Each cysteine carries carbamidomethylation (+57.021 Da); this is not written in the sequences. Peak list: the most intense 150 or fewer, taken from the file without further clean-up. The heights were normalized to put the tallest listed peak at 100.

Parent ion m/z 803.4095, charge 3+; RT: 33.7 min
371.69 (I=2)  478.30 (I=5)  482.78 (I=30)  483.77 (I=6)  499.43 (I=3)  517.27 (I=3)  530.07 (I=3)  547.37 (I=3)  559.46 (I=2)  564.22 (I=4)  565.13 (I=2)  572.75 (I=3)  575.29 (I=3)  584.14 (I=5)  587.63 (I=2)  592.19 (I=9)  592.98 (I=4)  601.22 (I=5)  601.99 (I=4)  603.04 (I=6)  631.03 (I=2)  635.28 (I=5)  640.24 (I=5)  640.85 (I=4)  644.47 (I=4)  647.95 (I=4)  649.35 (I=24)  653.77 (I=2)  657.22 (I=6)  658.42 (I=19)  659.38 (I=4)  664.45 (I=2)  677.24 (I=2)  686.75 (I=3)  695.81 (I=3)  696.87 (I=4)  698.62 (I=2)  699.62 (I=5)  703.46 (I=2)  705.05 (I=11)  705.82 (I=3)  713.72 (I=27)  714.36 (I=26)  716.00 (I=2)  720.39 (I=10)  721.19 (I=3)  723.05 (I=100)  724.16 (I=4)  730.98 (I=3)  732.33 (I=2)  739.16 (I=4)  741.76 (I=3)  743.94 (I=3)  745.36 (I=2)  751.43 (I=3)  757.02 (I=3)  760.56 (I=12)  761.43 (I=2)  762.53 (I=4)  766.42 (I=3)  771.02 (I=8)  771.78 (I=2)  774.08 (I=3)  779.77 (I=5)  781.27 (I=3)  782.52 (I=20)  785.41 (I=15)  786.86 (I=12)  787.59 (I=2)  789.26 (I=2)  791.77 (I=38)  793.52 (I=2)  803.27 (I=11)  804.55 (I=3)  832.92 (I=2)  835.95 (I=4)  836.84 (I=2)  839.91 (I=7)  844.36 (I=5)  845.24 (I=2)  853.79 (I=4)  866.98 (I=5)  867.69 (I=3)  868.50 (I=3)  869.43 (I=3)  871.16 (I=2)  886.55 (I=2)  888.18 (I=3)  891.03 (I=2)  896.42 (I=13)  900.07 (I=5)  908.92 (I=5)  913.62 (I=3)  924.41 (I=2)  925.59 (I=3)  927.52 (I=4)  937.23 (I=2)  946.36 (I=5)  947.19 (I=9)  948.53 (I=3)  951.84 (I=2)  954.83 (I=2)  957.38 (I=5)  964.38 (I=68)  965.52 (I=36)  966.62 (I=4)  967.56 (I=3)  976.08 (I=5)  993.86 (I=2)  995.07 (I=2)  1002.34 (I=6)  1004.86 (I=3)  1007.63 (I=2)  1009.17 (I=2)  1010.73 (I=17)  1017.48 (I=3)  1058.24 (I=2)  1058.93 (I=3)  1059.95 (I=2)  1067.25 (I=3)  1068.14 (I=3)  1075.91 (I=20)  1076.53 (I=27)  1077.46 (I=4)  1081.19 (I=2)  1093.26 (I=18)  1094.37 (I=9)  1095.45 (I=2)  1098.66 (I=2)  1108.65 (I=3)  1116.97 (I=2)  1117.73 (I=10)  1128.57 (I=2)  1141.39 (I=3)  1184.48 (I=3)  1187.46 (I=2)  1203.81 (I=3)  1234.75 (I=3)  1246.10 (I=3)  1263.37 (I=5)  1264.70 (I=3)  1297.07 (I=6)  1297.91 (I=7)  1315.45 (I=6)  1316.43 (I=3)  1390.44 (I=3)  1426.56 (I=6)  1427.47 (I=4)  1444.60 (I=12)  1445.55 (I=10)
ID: EKMQTLREEGIEPFQNGFVR
Confidence: 99%
Mods: none; Molecular formula: C105H166N30O33S; Theoretical neutral mass: 2407.1954 Da; Precursor mass error: +4.7 ppm; Explained intensity: 44%; Protein's organism: Trichococcus patagoniensis; Order taken from the database: L6-I11, P13-F14, N16-V19
What each peak is:
y5: 592.19
y6: 720.39
y8: 964.38
y8^2: 482.78
y9: 1093.26
y15^2: 896.42
y17^2: 1010.73
y18^2: 1075.91
y19^3: 760.56
b4: 517.27
b11^2: 658.42
b12: 1444.60
b12^2: 723.05
b19^2: 1117.73
b11-H2O^2: 649.35
b12-H2O^2: 713.72
y6 M+1: 721.19
y8 M+1: 965.52
y9 M+1: 1094.37
b12 M+1: 1445.55

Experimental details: Sampled organism(s): Trichococcus patagoniensis. Experimental condition: strain: DSM 18806T; material: cells; treatment: growth at 30 °C; extract: French press lysate, in-gel tryptic digest; fraction: gel slice b. Proteins were digested with trypsin. Spectra were recorded on LTQ Orbitrap using CID fragmentation. The fragment scans are low resolution (about ±0.5 m/z).